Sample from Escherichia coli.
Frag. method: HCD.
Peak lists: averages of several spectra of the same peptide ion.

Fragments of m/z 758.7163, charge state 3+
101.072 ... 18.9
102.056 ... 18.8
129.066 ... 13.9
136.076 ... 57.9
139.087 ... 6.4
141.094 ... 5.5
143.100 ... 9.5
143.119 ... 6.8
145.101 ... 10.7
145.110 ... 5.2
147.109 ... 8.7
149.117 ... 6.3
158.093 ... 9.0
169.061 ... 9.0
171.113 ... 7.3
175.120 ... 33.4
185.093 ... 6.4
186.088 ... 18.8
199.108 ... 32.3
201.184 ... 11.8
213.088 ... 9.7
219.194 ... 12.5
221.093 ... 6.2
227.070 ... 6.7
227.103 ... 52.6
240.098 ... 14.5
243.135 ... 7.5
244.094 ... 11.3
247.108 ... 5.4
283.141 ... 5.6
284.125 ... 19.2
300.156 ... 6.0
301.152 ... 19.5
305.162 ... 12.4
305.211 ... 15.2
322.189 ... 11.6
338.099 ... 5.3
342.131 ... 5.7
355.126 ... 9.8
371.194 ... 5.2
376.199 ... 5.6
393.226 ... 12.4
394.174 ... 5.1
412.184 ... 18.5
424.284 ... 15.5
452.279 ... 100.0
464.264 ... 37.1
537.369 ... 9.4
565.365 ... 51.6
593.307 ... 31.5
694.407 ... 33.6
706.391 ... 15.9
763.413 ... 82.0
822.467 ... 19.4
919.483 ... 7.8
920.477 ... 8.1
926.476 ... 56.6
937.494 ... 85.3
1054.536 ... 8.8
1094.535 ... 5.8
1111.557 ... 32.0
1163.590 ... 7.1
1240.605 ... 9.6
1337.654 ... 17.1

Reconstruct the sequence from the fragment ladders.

The precursor has m/z 758.7163 and charge 3+, which gives a neutral mass of 2273.127 Da.

y-ion series, C-terminus onward, starting at 19.018 (water plus a proton):
y1 175.120: +156.102 = R
y2 322.189: +147.069 = F
y3 393.226: +71.037 = A
y4 464.264: +71.038 = A
y5 593.307: +129.043 = E
y6 706.391: +113.084 = L/I
y7 763.413: +57.022 = G
y8 926.476: +163.063 = Y
y9 1054.536: +128.060 = Q
y10 1111.557: +57.021 = G
y11 1240.605: +129.048 = E
y12 1337.654: +97.049 = P
Whole peptide (MH+) minus the last y ion: 936.48 = an unread stretch

b ladder as read from the N-terminus, with a proton (1.007) as the base:
b1 452.279: +451.272 = F with the terminal +304.21
b2 565.365: +113.086 = L/I
b3 694.407: +129.042 = E
b4 822.467: +128.060 = Q
b5 937.494: +115.027 = D
b7 1163.590: +226.096 = a gap (could be E + P, in either order)

So the match is [iTRAQ8plex]-FIEQDPEGQYGLEAAFR, and its mass works out to 2273.127 Da. Telling L from I takes more than these masses.

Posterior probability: 99%
Assigned peaks:
imm Q: 101.07
imm E: 102.06
imm Y: 136.08
internal GL-CO: 143.12
y1-NH3+: 158.09
internal GL: 171.11
y1+: 175.12
internal DP-CO: 185.09
internal GQ: 186.09
internal PE-CO: 199.11
internal DP: 213.09
internal YG: 221.09
internal PE: 227.10
internal IE: 243.14
internal QD: 244.09
internal PEG: 284.13
internal GLE: 300.16
y2-NH3+: 305.16
cleaved tag: 305.21
y2+: 322.19
internal DPE: 342.13
internal IEQ: 371.19
y3-NH3+: 376.20
y3+: 393.23
internal PEGQ: 412.18
a1+: 424.28
b1+: 452.28
y4+: 464.26
a2+: 537.37
b2+: 565.37
y5+: 593.31
b3+: 694.41
y6+: 706.39
y7+: 763.41
b4+: 822.47
b5-H2O+: 919.48
b5-NH3+: 920.48
y8+: 926.48
b5+: 937.49
y9+: 1054.54
y10-NH3+: 1094.54
y10+: 1111.56
b7+: 1163.59
y11+: 1240.61
y12+: 1337.65